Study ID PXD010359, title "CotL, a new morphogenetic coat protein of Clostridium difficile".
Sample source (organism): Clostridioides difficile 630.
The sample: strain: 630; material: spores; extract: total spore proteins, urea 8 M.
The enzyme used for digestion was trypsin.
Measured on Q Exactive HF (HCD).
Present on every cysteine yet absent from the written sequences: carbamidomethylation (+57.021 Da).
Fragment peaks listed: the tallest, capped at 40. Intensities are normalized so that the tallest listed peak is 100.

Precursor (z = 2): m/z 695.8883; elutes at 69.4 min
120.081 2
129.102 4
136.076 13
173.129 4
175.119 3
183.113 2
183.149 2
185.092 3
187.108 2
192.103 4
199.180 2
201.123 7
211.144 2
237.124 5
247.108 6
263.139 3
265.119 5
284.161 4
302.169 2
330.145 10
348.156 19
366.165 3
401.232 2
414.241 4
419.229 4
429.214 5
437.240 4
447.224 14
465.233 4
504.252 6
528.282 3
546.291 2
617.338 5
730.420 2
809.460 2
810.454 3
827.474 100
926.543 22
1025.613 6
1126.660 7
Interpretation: YTTVVPILGSGQR
Confidence: 99%
Elemental formula: C62H103N17O19 | Monoisotopic mass: 1389.7616 Da | Error: +0.3 ppm | Intensity explained: 81% | Bond coverage: 8 of 12 | Organism: Clostridioides difficile
Matched peaks:
m/z 175.119: y(1)
m/z 504.252: y(5)
m/z 617.338: y(6)
m/z 730.420: y(7)
m/z 827.474: y(8)
m/z 414.241: y(8)(2+)
m/z 926.543: y(9)
m/z 1025.613: y(10)
m/z 1126.660: y(11)
m/z 265.119: b(2)
m/z 366.165: b(3)
m/z 465.233: b(4)
m/z 809.460: y(8)-18
m/z 810.454: y(8)-17
m/z 247.108: b(2)-18
m/z 348.156: b(3)-18
m/z 546.291: b(5)-18
m/z 237.124: a(2)
m/z 437.240: a(4)
m/z 173.129: internal TV-28
m/z 183.113: internal TV-18
m/z 183.149: internal PI-28
m/z 201.123: internal TV
m/z 211.144: internal PI
m/z 284.161: internal TTV-18
m/z 302.169: internal TTV
m/z 136.076: Y immonium